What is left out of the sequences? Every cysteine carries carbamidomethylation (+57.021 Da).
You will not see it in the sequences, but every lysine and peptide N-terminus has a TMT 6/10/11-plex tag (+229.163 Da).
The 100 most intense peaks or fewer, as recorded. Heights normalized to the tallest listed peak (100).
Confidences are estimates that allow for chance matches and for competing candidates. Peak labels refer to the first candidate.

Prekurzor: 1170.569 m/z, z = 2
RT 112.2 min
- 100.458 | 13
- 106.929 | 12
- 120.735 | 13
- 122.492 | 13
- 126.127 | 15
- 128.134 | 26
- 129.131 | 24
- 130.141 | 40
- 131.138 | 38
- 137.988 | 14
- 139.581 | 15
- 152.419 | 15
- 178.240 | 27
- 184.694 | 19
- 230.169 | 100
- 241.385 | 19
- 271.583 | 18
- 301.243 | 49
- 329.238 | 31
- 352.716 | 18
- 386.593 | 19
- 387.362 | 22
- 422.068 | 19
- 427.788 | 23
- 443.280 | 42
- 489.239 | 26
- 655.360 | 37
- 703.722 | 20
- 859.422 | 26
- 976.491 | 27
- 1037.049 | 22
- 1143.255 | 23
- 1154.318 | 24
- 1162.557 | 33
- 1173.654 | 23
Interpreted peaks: y4 489.239, y7 859.422, b1 329.238, b2 443.280, b4 655.360, b7 976.491, a1 301.243, whole tag 230.169, tag reporter 126.127, tag reporter 128.134, tag reporter 129.131, tag reporter 130.141, tag reporter 131.138
Sequences that fit:
1) VNPDTGYINYDQLEENAR | 90%
Chemical formula: C98[13C]4H155N26[15N]O36
Explained intensity: 53%
Bond coverage: 6 of 17
Protein: Serine hydroxymethyltransferase (SHMT1, A0ABI7XTY9)
Protein's organism: Felis catus
Measured neutral mass: 2339.123 Da
Residues whose order the peaks leave open: P3-D4, T5-Y7, I8-D11, Q12-E14, E15-R18

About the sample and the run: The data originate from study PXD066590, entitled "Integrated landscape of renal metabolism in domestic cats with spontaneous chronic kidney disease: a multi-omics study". Species sampled: Felis catus. The sample: material: kidney cortex. Proteolysis: trypsin. Instrument of acquisition: Orbitrap Fusion Lumos.